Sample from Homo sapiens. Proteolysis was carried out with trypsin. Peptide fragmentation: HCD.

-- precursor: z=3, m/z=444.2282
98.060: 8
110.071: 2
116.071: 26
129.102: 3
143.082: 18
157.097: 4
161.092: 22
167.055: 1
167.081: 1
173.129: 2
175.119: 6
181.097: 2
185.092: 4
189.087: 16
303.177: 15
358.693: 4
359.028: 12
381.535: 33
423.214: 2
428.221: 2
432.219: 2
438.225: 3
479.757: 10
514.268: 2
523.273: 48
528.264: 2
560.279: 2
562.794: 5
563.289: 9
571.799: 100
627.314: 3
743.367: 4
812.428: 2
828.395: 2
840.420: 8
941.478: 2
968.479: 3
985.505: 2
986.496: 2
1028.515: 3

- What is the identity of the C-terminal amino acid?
  R = arginine.

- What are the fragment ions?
  175.119,y1 +R
303.177,y2 +Q
432.219,y3 +E
560.279,y4 +Q
358.693,y5++ +R
423.214,y6++ +E
479.757,y7++ +L
523.273,y8++ +S
571.799,y9++ +P
381.535,y9+++
189.087,b2 +ST
828.395,y6-NH3
941.478,y7-NH3
514.268,y8-H2O++
562.794,y9-H2O++
563.289,y9-NH3++
161.092,a2
438.225,p-H2O+++
157.097,internal PS-CO
167.081,internal PS-H2O
185.092,internal PS

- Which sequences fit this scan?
    STPSLERQEQR: 0.99